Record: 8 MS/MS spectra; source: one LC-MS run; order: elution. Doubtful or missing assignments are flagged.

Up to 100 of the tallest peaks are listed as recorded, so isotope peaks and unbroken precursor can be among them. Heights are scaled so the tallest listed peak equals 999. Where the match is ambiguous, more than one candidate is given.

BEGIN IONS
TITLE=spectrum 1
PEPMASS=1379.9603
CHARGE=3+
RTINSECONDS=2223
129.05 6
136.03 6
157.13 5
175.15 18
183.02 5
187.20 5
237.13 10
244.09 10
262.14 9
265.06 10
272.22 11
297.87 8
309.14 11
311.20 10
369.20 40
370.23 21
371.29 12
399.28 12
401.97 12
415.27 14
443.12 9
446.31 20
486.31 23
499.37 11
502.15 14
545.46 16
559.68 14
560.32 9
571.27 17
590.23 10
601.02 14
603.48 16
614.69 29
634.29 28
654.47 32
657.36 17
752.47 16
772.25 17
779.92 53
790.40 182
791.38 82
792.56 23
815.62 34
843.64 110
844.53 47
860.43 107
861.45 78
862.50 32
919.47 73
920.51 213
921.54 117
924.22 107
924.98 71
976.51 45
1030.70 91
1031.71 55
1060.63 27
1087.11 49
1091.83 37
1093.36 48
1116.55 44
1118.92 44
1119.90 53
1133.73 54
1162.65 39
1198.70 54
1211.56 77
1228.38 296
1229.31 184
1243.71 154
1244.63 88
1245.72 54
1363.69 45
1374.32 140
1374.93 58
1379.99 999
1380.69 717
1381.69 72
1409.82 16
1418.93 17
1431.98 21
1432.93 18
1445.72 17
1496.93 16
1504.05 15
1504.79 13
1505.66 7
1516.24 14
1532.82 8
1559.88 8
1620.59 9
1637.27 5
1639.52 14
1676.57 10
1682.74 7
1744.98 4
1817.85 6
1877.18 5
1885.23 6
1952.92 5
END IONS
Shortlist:
1. TYLQQ(deam)HEETPASHEKEGYHQLNAGIEGCCSGIQEPPR [0.20]
2. TYLQ(deam)QHEETPASHEKEGYHQLNAGIEGCCSGIQEPPR [0.15]
Positional isomers that this scan does not fully resolve.
Explained peaks under the best match: b10 at 1228.38; b10 isotope at 1229.31; y23++ at 1243.71; precursor-H2O+++ at 1374.32; y3 at 369.20; y32-H2O+++ at 1162.65; b10++ at 614.69; y1 at 175.15; b6 at 772.25; y14 at 1445.72; b26++ at 1496.93; y10++ at 545.46; y28++ at 1504.05; b27-H2O++ at 1516.24; y2 at 272.22; a2 at 237.13; b2 at 265.06; b34++ at 1885.23; imm. Y at 136.03; y1-H2O at 157.13

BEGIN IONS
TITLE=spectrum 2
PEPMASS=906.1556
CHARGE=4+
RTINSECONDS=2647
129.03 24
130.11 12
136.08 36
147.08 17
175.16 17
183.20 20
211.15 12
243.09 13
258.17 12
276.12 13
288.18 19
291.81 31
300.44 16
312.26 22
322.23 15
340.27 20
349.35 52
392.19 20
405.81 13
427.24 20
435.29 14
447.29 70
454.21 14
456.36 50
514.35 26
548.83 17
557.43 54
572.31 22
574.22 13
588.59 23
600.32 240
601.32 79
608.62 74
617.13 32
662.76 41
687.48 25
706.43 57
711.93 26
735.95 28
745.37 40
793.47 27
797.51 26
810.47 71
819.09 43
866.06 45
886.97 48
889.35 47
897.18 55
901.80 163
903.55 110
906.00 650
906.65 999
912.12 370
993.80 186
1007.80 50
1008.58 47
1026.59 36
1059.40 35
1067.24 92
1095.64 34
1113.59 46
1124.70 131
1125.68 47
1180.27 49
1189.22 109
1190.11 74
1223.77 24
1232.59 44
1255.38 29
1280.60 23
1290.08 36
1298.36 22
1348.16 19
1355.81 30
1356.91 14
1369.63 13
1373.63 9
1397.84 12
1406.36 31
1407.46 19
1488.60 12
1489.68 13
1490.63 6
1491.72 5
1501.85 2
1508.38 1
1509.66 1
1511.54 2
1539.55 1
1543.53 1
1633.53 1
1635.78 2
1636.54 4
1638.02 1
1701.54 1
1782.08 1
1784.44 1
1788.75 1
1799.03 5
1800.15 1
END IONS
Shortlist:
1. RMPSQPLTDSMEDFYPNKNHGPDSGIGSDNGEK isolated at M+1 [0.70]
2. RMPSQPLTDSMEDFYPNKN(deam)HGPDSGIGSDNGEK [0.05]
3. RMPSQPLTDSMEDFYPN(deam)KNHGPDSGIGSDNGEK [0.05]
Explained peaks under the best match: y18++ at 912.12; b5 at 600.32; y19++ at 993.80; precursor-H2O++++ at 901.80; y21++ at 1124.70; y22++ at 1189.22; y20++ at 1067.24; b5 isotope at 601.32; y18+++ at 608.62; b7 at 810.47; y4 at 447.29; y7 at 706.43; b10++ at 557.43; b6++ at 349.35; y28+++ at 1007.80; b8++ at 456.36; y22-H2O++ at 1180.27; b23+++ at 886.97; b10 at 1113.59; y24+++ at 866.06; y13 at 1232.59; y19+++ at 662.76; b9 at 1026.59; imm. Y at 136.08; b10-H2O at 1095.64; y13++ at 617.13; y26++ at 1406.36; y25++ at 1355.81; y20+++ at 711.93; b12++ at 687.48; b21++ at 1223.77; y12++ at 588.59; y24++ at 1298.36; a5 at 572.31; b2 at 288.18; y1 at 147.08; b4-H2O at 454.21; y2 at 276.12; b13 isotope at 1489.68; b7++ at 405.81; y14 at 1369.63; y2-H2O at 258.17; b13 at 1488.60; b12 at 1373.63; b14 at 1635.78

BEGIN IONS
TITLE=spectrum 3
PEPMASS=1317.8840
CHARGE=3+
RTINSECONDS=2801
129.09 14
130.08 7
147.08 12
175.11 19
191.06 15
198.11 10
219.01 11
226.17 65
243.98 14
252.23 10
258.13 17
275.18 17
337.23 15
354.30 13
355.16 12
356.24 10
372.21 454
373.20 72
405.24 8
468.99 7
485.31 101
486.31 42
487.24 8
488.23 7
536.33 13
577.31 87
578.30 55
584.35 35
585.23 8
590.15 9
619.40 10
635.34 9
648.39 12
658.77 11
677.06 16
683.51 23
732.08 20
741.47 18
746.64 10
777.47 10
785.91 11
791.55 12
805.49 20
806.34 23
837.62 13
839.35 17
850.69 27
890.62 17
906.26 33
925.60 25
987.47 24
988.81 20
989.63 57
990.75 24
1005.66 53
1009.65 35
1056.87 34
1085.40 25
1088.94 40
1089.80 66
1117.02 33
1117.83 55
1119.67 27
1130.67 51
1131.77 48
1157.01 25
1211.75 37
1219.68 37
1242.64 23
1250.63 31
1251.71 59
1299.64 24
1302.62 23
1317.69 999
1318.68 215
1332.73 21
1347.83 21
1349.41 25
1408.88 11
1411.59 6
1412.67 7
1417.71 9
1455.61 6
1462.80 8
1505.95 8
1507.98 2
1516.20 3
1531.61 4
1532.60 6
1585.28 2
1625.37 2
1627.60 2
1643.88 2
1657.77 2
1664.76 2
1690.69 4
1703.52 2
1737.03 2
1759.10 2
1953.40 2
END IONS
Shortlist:
1. M(ox)APPPKEVEEDSEDEEMSEDEDDSSGEEEVVIPQK isolated at M+1 [0.75]
Explained peaks: y3 at 372.21; y4 at 485.31; y3 isotope at 373.20; y4 isotope at 486.31; y5 at 584.35; y18-H2O++ at 987.47; y6 at 683.51; y2-NH3 at 258.13; y2 at 275.18; a2 at 191.06; y1-H2O at 129.09; y3-H2O at 354.30; y1 at 147.08; b2 at 219.01; b14++ at 785.91; y5 isotope at 585.23

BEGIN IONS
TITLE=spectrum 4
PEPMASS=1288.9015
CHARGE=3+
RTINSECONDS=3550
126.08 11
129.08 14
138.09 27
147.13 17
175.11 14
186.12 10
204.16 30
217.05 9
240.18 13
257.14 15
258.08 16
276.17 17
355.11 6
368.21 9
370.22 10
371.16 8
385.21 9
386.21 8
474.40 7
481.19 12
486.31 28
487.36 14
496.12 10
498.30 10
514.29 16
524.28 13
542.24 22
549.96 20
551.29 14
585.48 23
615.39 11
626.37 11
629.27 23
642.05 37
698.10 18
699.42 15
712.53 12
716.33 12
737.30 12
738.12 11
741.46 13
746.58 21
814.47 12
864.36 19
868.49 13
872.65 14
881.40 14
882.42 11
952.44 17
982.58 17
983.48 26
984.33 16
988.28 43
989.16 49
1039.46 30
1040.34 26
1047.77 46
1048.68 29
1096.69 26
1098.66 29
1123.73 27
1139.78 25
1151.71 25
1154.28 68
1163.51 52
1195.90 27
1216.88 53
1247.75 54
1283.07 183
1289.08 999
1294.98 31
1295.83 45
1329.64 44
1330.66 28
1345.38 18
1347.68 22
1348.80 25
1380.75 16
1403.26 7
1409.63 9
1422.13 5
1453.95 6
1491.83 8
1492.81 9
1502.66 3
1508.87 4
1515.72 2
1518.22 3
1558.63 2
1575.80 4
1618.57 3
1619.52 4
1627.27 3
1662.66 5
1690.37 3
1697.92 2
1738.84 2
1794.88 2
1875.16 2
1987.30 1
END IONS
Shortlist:
1. TDSTHSSNESEYTFSSEFAETEDIAPRTEEPIEK isolated at M+1 [0.80]
Explained peaks: y30+++ at 1154.28; y32+++ at 1216.88; y17++ at 988.28; y11++ at 642.05; y9 at 1098.66; y4 at 486.31; y8-H2O at 983.48; y20++ at 1139.78; y10-H2O at 1151.71; y10++ at 585.48; b6 at 629.27; b5 at 542.24; y9++ at 549.96; y23++ at 1345.38; y2 at 276.17; y1 at 147.13; y8-H2O isotope at 984.33; a5 at 514.29; y12-NH3 at 1380.75; y2-H2O at 258.08; y1-H2O at 129.08; y14++ at 814.47; b7 at 716.33; y5 at 615.39; y24++ at 1409.63; b2 at 217.05

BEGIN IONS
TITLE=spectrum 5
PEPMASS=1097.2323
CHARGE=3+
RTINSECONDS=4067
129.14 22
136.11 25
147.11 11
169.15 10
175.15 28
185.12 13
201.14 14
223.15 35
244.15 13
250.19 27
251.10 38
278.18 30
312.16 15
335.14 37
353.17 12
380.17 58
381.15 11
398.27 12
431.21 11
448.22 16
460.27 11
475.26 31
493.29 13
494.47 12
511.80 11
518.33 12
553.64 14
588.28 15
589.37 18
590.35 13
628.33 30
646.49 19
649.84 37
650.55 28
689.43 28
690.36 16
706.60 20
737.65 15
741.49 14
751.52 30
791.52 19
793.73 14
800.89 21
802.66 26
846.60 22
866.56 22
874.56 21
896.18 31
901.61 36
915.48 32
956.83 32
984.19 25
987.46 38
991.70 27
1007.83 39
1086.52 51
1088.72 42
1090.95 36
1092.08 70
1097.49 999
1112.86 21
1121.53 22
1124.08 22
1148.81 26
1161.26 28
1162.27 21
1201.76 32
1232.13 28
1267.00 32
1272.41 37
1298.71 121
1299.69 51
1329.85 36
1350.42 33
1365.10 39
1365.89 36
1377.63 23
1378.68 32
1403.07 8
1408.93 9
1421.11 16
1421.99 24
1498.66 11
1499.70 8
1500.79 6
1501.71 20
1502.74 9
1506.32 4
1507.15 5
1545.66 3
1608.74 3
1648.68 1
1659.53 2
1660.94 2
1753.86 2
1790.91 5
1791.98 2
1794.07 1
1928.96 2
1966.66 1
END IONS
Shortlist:
1. NYGILADATEQVGQ(deam)HKDAYQVILDGVKGGTK [0.35]
2. NYGILADATEQ(deam)VGQHKDAYQVILDGVKGGTK [0.25]
3. NYGILADATEQVGQHKDAYQ(deam)VILDGVKGGTK [0.15]
4. NYGILADATEQVGQHKDAYQVILDGVKGGTK isolated at M+1 [0.10]
Explained peaks under the best match: y11 at 1086.52; y26++ at 1365.10; y19++ at 1007.83; y10 at 987.46; b3 at 335.14; y24++ at 1272.41; y25++ at 1329.85; y17++ at 915.48; b18++ at 956.83; y7-H2O at 628.33; b2 at 278.18; y13++ at 689.43; imm. Y at 136.11; y27++ at 1421.99; y13 at 1377.63; y16++ at 846.60; y21++ at 1121.53; y9 at 874.56; y7 at 646.49; y6 at 589.37; b4 at 448.22; y1 at 147.11; y29++ at 1507.15; y15-H2O at 1545.66

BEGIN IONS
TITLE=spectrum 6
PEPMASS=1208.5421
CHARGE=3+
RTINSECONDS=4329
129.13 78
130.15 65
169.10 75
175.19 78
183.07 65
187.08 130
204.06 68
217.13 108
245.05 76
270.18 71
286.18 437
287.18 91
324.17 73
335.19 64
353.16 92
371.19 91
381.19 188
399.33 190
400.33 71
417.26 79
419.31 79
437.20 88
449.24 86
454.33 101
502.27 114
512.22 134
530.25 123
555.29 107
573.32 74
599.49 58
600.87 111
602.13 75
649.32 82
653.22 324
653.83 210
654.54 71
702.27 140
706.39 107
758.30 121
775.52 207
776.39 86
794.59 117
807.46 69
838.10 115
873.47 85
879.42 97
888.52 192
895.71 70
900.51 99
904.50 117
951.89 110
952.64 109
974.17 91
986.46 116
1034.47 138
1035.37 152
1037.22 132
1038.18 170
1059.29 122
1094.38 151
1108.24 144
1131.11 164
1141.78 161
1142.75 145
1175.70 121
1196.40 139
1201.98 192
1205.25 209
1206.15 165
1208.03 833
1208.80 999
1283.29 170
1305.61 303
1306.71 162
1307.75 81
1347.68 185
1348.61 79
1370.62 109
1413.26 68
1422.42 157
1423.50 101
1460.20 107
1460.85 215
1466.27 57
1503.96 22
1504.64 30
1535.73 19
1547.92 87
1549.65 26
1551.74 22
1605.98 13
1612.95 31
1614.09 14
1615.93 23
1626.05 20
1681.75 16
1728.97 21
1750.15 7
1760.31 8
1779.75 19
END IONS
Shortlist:
1. EGVLMSSPEEGGEEERDLEPFPN(deam)GSATESLNMGK [0.45]
Explained peaks: b3 at 286.18; y27++ at 1460.85; y13++ at 653.83; b4 at 399.33; b4-H2O at 381.19; y25++ at 1347.68; y24++ at 1283.29; y11 at 1094.38; b2 at 187.08; b5 at 530.25; a5 at 502.27; y8 at 879.42; a4 at 371.19; y27+++ at 974.17; y29++ at 1547.92; y4 at 449.24; y6 at 649.32; y1-H2O at 129.13; b2-H2O at 169.10; b4 isotope at 400.33; y2 at 204.06; y3 at 335.19; b6-H2O at 599.49; y28++ at 1504.64

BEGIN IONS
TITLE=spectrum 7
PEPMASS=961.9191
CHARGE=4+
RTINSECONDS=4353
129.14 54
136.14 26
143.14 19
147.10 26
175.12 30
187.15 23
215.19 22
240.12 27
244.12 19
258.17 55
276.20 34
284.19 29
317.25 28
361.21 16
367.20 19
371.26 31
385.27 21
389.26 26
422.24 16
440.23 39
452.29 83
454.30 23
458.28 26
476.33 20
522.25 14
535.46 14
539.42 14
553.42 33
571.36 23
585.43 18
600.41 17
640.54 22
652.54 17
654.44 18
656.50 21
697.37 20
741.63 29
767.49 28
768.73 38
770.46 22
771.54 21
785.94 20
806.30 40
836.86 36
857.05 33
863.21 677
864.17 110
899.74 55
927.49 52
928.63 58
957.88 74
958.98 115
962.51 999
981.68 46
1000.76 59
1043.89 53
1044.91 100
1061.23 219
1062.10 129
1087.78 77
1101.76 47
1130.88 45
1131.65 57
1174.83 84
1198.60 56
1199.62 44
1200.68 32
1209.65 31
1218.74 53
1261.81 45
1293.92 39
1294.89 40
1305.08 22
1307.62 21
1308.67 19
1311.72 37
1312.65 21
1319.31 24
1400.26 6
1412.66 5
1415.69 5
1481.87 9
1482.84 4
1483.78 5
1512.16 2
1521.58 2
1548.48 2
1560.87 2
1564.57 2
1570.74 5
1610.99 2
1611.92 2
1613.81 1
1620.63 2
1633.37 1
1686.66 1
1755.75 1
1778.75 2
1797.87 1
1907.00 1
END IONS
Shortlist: no confident match

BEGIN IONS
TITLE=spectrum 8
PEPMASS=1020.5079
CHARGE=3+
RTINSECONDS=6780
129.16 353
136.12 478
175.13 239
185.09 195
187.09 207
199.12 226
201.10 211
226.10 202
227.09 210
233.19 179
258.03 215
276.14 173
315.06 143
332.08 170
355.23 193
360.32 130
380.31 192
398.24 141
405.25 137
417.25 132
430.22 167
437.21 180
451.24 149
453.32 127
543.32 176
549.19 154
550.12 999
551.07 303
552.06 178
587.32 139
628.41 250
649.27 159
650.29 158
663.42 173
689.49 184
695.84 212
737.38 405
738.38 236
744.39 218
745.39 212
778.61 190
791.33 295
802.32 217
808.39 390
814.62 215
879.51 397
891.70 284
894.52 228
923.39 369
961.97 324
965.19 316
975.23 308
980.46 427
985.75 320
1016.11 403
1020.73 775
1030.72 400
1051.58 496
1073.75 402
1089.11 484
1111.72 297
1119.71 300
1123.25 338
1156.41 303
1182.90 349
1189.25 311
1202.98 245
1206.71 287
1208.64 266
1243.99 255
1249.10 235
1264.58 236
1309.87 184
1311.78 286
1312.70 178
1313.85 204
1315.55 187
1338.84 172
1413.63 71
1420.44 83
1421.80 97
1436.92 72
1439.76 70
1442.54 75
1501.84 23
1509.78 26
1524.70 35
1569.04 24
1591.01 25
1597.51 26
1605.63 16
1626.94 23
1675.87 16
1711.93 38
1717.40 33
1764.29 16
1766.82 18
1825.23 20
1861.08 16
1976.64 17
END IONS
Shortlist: none found

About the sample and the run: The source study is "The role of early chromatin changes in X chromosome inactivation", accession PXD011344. In terms of species, the sample is from Mus musculus. Sample conditions: strain: TX1072 female embryonic stem cell line or derived clone; material: embryonic stem cell nuclear extract; extract: anti-FLAG immunoprecipitation, on-bead digest. Protease: trypsin. The measurements used Orbitrap Fusion as the mass spectrometer and HCD for fragmentation. Fragments were measured at unit resolution, so match them within 0.5 m/z.